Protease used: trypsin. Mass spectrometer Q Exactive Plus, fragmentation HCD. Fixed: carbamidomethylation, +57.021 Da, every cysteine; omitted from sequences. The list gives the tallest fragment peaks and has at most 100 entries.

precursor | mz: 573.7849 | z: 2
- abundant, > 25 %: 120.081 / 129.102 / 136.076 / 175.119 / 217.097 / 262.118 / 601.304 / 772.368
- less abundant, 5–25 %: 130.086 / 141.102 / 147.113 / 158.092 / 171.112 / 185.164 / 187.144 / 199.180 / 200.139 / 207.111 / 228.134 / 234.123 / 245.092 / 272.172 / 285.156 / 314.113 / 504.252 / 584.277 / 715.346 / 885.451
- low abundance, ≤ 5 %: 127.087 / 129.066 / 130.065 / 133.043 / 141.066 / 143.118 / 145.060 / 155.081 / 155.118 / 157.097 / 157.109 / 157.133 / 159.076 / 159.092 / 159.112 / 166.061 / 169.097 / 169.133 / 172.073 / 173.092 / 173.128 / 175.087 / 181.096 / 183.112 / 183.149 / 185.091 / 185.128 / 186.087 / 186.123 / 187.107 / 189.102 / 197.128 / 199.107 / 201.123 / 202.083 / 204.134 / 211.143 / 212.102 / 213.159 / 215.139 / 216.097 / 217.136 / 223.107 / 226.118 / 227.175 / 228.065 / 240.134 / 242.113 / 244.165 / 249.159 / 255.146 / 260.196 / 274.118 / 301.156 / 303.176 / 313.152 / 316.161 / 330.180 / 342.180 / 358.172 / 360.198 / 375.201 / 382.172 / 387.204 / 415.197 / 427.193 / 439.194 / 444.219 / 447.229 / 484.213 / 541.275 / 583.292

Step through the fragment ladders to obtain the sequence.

Precursor neutral mass is 1145.555 Da (m/z 573.7849, charge state 2+).

Stepping through the y ions from the C-terminus, beginning from water plus a proton (19.018):
y1 175.119: +156.101 = R
y2 303.176: +128.057 = Q
y3 360.198: +57.022 = G
y4 447.229: +87.031 = S
y5 504.252: +57.023 = G
y6 601.304: +97.052 = P
y7 715.346: +114.042 = N
y8 772.368: +57.022 = G
y9 885.451: +113.083 = L/I
From the last y ion to the whole peptide (MH+): 261.11 = maybe F + N; order not shown

Take a proton (1.007) as the start and read the b series from the N-terminus:
b2 262.118: +261.111 = maybe F + N; order not shown
b3 375.201: +113.083 = L/I

What the steps support is (261.111 Da)LGNPGSGQR; they leave the rest open. Leu and Ile weigh the same, so both are written L.

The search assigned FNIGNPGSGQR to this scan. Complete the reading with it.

261.111 Da is FN, whose residues add up to 261.111.
Calculated mass 1145.558 Da; observed 1145.555 Da.

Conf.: near certain
Identified fragments: 120.081 immonium F; 127.087 int PG-CO; 143.118 int IG-CO; 145.060 int GS; 155.081 int PG; 157.109 y1-H2O; 158.092 y1-NH3; 171.112 int IG; 172.073 int GN; 175.119 y1; 186.087 int GQ; 200.139 int NI-CO; 202.083 int GSG; 212.102 int NP; 228.134 int NI; 234.123 a2; 242.113 int PGS; 245.092 b2-NH3; 262.118 b2; 285.156 int NIG; 301.156 y6++; 303.176 y2; 360.198 y3; 375.201 b3; 415.197 b4-NH3; 427.193 int PGSGQ; 447.229 y4; 504.252 y5; 583.292 y6-H2O; 584.277 y6-NH3; 601.304 y6; 715.346 y7; 772.368 y8; 885.451 y9